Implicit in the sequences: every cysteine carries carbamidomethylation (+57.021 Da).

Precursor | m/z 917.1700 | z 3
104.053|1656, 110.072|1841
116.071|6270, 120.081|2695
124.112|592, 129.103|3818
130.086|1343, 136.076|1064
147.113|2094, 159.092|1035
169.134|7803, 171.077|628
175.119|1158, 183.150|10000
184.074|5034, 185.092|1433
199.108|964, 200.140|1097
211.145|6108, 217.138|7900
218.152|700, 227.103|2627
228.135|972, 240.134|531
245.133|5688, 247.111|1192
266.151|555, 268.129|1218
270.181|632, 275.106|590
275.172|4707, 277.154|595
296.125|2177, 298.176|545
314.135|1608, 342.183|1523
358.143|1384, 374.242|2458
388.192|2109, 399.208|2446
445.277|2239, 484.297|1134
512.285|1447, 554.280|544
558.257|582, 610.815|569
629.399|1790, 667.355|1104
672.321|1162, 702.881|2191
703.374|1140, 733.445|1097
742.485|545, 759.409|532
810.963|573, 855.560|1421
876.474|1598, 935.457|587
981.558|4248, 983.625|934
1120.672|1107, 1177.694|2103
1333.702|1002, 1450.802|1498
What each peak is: 147.113 is y1, 218.152 is y2, 275.172 is y3, 374.242 is y4, 445.277 is y5, 629.399 is y7, 742.485 is y8, 855.560 is y9, 983.625 is y10, 1120.672 is y11, 1177.694 is y12, 1450.802 is y14, 810.963 is y16++, 876.474 is y17++, 981.558 is y19++, 129.103 is y1-H2O, 130.086 is y1-NH3, 200.140 is y2-H2O, 228.135 is internal-AVG, 298.176 is internal-SPI, 342.183 is internal-PIM, 399.208 is internal-PIMG, 672.321 is internal-PIMGIC, 104.053 is M immonium, 110.072 is H immonium
Assignment: LM(ox)ETSPIPIMGICLGHQLLALAVGAK, probability 70%; else LMETSPIPIM(ox)GICLGHQLLALAVGAK, probability 25%
The doubt is over which residue is modified.
Taxon: Neurospora crassa

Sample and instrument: The sample derives from Neurospora crassa. Recorded for this sample: strain: FGSC 2489; genotype: wild type; medium: Vogel's salts, pre-grown on 2% sucrose; treatment: cellobiose; dose: 0.5%; time: 2 minute. Cleaved with trypsin. Source instrument: Q Exactive.